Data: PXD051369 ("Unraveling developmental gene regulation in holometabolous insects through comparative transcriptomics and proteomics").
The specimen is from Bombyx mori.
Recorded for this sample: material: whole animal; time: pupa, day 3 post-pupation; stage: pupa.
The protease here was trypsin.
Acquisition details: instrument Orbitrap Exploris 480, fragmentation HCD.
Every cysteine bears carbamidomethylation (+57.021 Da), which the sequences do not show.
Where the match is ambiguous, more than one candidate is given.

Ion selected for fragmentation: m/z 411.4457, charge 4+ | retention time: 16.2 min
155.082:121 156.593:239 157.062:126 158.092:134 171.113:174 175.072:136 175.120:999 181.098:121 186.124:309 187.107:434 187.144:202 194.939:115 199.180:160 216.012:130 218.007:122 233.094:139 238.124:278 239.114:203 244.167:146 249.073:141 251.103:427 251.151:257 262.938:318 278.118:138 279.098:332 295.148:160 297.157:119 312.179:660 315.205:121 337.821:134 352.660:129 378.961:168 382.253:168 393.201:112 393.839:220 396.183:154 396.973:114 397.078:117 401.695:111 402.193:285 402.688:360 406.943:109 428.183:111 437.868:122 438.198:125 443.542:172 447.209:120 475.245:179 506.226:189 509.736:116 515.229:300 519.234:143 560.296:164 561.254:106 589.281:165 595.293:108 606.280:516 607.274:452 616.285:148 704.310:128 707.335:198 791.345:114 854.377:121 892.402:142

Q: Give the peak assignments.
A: y2(2+) (156.593) | y1-17 (158.092) | y1 (175.120) | y3(2+) (238.124) | y4(2+) (295.148) | b3-18 (297.157) | y2 (312.179) | y5(2+) (352.660) | y6(2+) (396.183) | precursor-18(4+) (406.943) | y11(3+) (443.542) | y3 (475.245) | y8-18(2+) (506.226) | y8(2+) (515.229) | b10-17(2+) (519.234) | y4 (589.281) | y10-18(2+) (607.274) | y10(2+) (616.285) | y5 (704.310) | y6 (791.345) | y7 (892.402)

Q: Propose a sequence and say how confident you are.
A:
#1 EGKPTTHTSDNYHR 0.99

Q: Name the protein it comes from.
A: Calponin-homology (CH) domain-containing protein (A0A8R2LWU6), residues 938 to 951 (not unique: other genes encoding it, 3).

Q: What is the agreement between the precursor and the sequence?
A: The calculated value is m/z 411.4447, and the resulting error is +2.5 ppm.